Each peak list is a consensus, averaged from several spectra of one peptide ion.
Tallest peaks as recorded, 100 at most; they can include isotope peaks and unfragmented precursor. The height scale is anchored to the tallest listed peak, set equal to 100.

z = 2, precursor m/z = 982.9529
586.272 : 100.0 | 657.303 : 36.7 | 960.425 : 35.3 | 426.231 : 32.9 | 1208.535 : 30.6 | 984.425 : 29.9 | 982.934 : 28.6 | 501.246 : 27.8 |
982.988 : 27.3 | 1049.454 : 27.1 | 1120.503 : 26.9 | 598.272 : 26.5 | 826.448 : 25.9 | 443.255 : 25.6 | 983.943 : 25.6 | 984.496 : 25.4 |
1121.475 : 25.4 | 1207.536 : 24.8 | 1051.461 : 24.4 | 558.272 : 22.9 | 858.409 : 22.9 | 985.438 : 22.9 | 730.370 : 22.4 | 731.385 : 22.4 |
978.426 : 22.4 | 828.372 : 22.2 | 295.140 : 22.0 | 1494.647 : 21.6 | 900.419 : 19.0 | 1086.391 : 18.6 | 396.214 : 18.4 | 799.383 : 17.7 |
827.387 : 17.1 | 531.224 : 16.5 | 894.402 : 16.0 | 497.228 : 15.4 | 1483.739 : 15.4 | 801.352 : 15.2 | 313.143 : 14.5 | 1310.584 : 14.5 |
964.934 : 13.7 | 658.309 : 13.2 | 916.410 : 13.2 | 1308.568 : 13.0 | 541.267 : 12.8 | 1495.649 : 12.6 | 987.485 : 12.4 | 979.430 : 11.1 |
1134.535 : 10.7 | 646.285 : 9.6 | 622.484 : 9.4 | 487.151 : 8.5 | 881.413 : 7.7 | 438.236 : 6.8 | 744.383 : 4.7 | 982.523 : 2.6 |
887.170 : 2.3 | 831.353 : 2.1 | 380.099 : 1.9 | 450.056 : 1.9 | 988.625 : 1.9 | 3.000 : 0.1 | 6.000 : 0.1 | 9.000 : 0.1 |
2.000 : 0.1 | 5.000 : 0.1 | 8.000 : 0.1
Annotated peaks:
y3: 501.246
b7: 586.272
y11-NH3++: 646.285
b8: 657.303
b8 M+1: 658.309
b10-H2O: 827.387
y6: 831.353
b11: 916.410
y7-H2O: 960.425
y7: 978.426
y7 M+1: 979.430
parent++: 982.934
b12: 987.485
y8: 1049.454
y9: 1120.503
b13: 1134.535
y10: 1207.536
y10 M+1: 1208.535
y11: 1308.568
y13: 1494.647
y13 M+1: 1495.649
Peptide call: AAGSALDATSAAFDNTYYR [very strong, 99%]
Modified residues: none | Chemical formula: C85H125N23O31 | Calculated mass: 1963.8912 Da | Cleavages seen: 9 of 18

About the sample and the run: The origin of the sample is Zea mays. Peptides were fragmented with CID.